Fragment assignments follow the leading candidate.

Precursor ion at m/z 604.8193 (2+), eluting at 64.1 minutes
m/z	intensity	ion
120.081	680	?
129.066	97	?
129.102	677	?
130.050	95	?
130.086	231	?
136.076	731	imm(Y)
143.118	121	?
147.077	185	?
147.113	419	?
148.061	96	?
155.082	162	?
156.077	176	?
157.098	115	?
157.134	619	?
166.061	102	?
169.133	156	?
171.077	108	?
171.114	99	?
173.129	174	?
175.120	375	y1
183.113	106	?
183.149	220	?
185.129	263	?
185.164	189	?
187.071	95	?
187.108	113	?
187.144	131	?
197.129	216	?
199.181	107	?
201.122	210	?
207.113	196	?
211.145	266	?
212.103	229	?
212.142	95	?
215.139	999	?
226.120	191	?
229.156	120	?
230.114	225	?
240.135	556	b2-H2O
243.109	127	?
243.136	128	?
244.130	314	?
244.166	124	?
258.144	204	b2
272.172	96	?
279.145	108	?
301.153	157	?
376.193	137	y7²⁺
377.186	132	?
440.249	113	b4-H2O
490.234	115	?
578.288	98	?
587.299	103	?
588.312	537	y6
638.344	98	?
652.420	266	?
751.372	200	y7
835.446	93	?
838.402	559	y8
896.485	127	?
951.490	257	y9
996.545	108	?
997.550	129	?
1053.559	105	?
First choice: [+43.0058]-TILSYPASTGR
How sure: 0.85
PTMs: carbamylation on the N-terminus
Chemical formula: C52H85N15O18
Mass error: +3.6 ppm
Explained intensity: 26%
Residues the ladder does not order: T1-I2, P6-G10

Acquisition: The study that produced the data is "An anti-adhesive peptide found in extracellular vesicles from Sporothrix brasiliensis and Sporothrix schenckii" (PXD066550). Organism(s): Sporothrix sp. Protein cleavage by trypsin. Mass spectrometer Orbitrap Exploris 480, fragmentation HCD.